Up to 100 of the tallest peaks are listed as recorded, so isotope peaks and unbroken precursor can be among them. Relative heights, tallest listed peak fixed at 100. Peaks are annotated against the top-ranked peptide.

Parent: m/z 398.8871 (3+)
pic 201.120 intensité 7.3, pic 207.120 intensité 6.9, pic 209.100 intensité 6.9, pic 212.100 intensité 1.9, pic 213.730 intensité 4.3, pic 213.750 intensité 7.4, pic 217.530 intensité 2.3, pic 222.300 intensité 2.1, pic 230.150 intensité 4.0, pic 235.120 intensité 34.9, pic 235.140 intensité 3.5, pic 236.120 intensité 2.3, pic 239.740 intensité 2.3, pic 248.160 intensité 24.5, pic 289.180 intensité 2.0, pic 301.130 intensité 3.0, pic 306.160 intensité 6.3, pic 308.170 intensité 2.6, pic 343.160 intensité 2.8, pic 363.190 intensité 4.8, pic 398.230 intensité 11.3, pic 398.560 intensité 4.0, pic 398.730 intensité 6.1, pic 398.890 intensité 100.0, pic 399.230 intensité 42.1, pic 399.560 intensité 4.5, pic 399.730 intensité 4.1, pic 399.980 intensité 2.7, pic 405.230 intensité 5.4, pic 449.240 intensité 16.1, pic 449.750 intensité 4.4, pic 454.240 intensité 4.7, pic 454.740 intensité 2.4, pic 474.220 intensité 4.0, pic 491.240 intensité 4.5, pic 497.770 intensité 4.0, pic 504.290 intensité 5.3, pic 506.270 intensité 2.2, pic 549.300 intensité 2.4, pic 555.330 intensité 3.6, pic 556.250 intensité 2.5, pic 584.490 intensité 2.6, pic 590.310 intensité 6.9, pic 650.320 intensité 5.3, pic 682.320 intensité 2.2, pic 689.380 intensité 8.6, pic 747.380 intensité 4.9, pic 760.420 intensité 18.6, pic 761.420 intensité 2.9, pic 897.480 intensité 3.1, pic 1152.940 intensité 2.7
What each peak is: y2 +TK (248.160); y3 +D (363.190); y4 +Q (491.240); y5 +V (590.310); y6 +V (689.380); y7 +A (760.420); y8 +H (897.480); y8^2+ (449.240); y9^2+ +P (497.770); b2 +SL (201.120); b5 +PHA (506.270); y2-H2O (230.150); y4-NH3 (474.220); int(PH) (235.120); int(HAV) (308.170); int(VQD) (343.160); int(PHAVV) (504.290); y7 M+1 (761.420)
Sequence: SLPHAVVQDTK
Certainty: 99%
Molecular formula: C52H87N15O17 | Calculated monoisotopic mass: 1193.6404 Da

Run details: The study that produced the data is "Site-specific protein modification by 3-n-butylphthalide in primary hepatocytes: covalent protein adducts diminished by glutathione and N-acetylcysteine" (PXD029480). The biological source of the sample is Rattus norvegicus. Proteins were digested with trypsin. Instrument of acquisition: Q Exactive HF-X.